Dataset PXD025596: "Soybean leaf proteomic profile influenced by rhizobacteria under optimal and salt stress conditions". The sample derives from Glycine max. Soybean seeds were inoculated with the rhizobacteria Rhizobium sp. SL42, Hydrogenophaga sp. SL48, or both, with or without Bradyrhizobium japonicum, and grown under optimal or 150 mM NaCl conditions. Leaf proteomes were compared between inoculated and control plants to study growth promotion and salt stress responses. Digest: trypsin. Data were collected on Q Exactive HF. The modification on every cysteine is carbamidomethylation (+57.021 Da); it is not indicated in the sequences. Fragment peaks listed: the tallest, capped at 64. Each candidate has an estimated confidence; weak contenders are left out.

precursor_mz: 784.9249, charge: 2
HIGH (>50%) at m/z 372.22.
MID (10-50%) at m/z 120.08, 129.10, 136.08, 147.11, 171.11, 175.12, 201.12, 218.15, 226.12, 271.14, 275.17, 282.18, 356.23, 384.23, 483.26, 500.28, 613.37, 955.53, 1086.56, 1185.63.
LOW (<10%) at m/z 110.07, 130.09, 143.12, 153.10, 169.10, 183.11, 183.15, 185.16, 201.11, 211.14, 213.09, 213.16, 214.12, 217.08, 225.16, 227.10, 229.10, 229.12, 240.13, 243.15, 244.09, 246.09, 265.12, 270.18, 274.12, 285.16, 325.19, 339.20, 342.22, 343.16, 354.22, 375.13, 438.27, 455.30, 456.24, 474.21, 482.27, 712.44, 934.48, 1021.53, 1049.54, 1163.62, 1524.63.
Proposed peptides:
1) GGVGLVMNEVLQPGAK, probability 99%
PTMs: none
Elemental formula: C68H117N19O21S
Calculated monoisotopic mass: 1567.8392 Da
Error: -2.5 ppm
Matched intensity: 65%
Cleavages seen: 12 of 15
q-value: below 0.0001
Order not shown by the fragments: G1-V3, N8-E9
Peak labels: 129.10 is y1-H2O; 130.09 is y1-NH3; 143.12 is int. GL-CO; 147.11 is y1; 171.11 is int. GL; 185.16 is int. LV-CO; 201.12 is y2-NH3; 213.16 is int. LV; 214.12 is b3; 218.15 is y2; 226.12 is int. QP; 229.12 is int. EV; 243.15 is a4; 244.09 is int. NE; 246.09 is int. MN; 270.18 is int. VGL; 271.14 is b4; 275.17 is y3; 339.20 is int. LQP; 343.16 is int. NEV; 354.22 is y4-H2O; 356.23 is a5; 372.22 is y4; 375.13 is int. MNE; 384.23 is b5; 438.27 is int. VLQP; 456.24 is int. NEVL; 483.26 is y5-NH3; 500.28 is y5; 613.37 is y6; 712.44 is y7; 955.53 is y9; 1086.56 is y10; 1185.63 is y11